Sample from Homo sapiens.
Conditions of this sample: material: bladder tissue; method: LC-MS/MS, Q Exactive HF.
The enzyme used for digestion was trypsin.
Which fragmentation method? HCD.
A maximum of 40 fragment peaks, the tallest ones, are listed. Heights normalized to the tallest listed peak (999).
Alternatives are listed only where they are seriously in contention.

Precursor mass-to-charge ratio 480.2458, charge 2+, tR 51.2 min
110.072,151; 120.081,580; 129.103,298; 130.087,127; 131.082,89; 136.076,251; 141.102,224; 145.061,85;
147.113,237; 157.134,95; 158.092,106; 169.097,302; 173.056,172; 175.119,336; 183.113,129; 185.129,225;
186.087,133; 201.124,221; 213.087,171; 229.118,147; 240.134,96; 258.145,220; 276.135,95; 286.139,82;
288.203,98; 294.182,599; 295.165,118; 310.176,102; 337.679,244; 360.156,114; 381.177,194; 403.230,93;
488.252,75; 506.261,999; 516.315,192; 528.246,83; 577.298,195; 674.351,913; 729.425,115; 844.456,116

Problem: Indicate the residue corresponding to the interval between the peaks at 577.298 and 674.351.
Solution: The distance between the peaks is 97.053, which fits the residue mass of proline (P), 97.053.

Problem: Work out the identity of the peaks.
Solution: y1 = 147.113, y2 = 294.182, y4 = 506.261, y5 = 577.298, y6 = 674.351, y6²⁺ = 337.679, y8 = 844.456, b2 = 173.056, b3 = 286.139, y1-H2O = 129.103, y1-NH3 = 130.087, y4-H2O = 488.252, a2 = 145.061, a3 = 258.145, internal PA-CO = 141.102, internal PA = 169.097, internal PD = 213.087, internal PDF = 360.156, internal PAPD = 381.177, internal PAPDF = 528.246, immonium F = 120.081

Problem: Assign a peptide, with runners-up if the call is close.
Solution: N[Deamidated]GLPAPDFK
Posterior probability: 0.99
Other possibilities: n/a

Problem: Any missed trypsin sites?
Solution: The peptide contains none.

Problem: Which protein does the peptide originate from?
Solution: Kinesin-like protein KIF21A (KIF21A, Q7Z4S6), residues 135 to 143.